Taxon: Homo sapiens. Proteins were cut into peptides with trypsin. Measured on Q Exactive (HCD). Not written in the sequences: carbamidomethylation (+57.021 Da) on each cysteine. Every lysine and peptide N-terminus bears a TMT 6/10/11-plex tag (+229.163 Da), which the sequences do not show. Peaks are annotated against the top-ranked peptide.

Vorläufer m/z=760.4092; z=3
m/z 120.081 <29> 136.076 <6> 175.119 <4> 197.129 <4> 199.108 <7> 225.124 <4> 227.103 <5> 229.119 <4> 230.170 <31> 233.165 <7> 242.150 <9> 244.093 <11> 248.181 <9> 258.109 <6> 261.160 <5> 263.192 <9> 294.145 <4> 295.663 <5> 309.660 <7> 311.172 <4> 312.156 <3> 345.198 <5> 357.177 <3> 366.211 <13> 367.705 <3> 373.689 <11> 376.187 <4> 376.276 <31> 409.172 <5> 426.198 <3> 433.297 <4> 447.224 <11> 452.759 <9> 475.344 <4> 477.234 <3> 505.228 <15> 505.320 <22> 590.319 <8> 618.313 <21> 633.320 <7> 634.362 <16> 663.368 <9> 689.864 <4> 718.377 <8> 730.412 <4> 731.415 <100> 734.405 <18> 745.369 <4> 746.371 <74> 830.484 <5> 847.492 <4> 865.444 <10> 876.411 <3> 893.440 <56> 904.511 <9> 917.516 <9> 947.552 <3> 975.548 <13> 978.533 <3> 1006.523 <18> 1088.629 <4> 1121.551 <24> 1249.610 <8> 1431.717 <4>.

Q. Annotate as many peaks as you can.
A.
376.276  y1 +K
505.320  y2 +E
634.362  y3 +E
731.415  y4 +P
366.211  y4++
830.484  y5 +V
917.516  y6 +S
345.198  b1 +D
505.228  b2 +C
618.313  b3 +L
746.371  b4 +Q
893.440  b5 +F
1006.523  b6 +I
1121.551  b7 +D
1249.610  b8 +Q
876.411  b5-NH3
1431.717  b10-H2O
477.234  a2
590.319  a3
718.377  a4
865.444  a5
978.533  a6
197.129  internal-VP
199.108  internal-PE-CO
227.103  internal-PE
229.119  internal-ID
233.165  internal-FI-CO
242.150  internal-LQ
244.093  internal-DQ
261.160  internal-FI
357.177  internal-IDQ
376.187  internal-FID
120.081  immonium F
230.170  tag ion

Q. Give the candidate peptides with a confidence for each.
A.
1. DCLQFIDQLSVPEEK, fairly confident, 90%